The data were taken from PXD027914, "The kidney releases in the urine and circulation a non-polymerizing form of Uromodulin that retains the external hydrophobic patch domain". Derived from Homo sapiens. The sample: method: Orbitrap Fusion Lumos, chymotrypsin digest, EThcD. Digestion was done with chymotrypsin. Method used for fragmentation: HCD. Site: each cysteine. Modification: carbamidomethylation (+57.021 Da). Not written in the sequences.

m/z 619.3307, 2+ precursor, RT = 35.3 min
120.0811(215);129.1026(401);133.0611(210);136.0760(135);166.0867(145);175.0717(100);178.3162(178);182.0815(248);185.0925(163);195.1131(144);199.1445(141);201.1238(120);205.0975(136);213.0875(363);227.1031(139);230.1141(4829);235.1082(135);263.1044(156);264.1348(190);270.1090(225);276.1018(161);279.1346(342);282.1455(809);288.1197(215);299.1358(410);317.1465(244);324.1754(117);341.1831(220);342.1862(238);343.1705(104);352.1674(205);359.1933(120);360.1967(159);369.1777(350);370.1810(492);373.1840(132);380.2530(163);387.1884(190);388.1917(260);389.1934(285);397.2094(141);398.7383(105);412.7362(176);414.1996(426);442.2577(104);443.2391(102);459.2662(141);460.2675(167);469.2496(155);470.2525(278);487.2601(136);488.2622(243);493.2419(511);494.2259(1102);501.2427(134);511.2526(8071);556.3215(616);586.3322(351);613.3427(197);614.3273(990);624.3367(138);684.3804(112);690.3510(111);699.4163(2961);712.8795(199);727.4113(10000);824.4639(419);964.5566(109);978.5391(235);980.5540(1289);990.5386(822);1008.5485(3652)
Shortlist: {"TRDQLLPPSPN": 0.99}
Monoisotopic mass: 1236.6463 Da
Mass error: +0.5 ppm
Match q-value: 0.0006
Observed mass: 1236.647 Da
Termini: one end was not made by the enzyme
Residues whose order the peaks leave open: T1-D3
Marked peaks: 133.0611 is y1, 185.0925 is PS internal, 195.1131 is PP internal, 213.0875 is y2-NH3, 230.1141 is y2, 264.1348 is PPS-H2O internal, 282.1455 is PPS internal, 299.1358 is y3-H2O, 317.1465 is y3, 373.1840 is b3, 412.7362 is b7++, 414.1996 is y4, 493.2419 is y5-H2O, 494.2259 is y5-NH3, 501.2427 is b4, 511.2526 is y5, 586.3322 is a5, 614.3273 is b5, 624.3367 is y6, 699.4163 is a6, 727.4113 is b6, 824.4639 is b7, 980.5540 is a9, 990.5386 is b9-H2O, 1008.5485 is b9